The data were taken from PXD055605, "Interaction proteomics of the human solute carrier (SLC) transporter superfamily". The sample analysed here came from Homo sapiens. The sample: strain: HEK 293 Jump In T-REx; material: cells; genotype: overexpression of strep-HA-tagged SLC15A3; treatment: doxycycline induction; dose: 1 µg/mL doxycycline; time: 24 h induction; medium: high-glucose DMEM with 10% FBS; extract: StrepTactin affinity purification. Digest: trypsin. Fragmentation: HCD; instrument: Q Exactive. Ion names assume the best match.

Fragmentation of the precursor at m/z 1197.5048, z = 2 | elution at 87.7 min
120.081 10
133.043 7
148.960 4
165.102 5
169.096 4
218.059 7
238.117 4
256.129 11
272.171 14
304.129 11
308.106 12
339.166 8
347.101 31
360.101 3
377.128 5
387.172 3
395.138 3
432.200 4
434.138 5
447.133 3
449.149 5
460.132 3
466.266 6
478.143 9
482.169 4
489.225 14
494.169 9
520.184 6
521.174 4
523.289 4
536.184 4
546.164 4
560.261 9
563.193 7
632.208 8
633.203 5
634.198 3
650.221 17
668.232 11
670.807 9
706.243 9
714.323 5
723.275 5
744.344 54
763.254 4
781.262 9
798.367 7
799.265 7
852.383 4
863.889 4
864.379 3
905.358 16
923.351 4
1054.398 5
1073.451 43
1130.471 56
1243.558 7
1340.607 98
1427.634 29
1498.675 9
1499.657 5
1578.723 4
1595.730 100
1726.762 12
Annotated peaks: no ion series assigned
Call: none found